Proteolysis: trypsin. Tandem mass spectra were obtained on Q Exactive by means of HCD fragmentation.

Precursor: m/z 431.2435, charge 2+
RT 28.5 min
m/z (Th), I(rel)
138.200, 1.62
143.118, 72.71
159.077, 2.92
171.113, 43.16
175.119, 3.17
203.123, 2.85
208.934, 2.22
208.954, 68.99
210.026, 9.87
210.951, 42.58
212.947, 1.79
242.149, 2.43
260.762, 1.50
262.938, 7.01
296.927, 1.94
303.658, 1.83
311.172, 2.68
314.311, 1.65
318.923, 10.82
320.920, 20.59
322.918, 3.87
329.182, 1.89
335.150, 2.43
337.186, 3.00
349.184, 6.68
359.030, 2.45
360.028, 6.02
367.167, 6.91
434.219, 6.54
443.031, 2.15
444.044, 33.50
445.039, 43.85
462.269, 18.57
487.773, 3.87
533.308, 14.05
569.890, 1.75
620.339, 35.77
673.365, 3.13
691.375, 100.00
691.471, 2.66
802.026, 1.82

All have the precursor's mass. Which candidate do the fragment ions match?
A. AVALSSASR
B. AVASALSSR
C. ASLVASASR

(B)

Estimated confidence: very high, 99%
Peak labels: [(143.118, "a2"), (159.077, "int(AS)"), (171.113, "b2"), (175.119, "y1"), (242.149, "b3"), (311.172, "b4-H2O"), (329.182, "b4"), (337.186, "y7-H2O++"), (349.184, "y3"), (462.269, "y4"), (533.308, "y5"), (620.339, "y6"), (673.365, "y7-H2O"), (691.375, "y7")]